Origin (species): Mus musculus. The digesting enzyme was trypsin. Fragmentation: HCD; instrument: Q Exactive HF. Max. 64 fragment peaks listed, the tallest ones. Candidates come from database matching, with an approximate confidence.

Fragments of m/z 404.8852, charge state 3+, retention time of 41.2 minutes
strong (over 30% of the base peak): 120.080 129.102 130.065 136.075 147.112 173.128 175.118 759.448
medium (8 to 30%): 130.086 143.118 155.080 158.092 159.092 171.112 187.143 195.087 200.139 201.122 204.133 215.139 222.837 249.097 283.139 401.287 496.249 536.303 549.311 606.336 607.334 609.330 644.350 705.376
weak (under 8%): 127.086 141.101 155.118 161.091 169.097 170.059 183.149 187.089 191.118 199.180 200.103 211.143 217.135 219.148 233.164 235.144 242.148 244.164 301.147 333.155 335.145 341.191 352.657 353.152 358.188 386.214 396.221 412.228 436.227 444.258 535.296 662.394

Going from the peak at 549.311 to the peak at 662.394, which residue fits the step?
The observed gap, 113.083, agrees with the residue mass of leucine or isoleucine (L/I), 113.084.

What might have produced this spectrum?
TSQHPLLNFR 99%

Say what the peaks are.
120.080,immonium F
158.092,y1-NH3
161.091,a2
175.118,y1
335.145,int. SQH-H2O
353.152,int. SQH
436.227,y3
549.311,y4
662.394,y5
759.448,y6
Probably co-isolated: QATINIGTIGHVAHGK, 4+, precursor 404.97. Ions: y1 147.112, b2 200.103, y2 204.133, b3 301.147, y3 341.191, y4 412.228, y7 705.376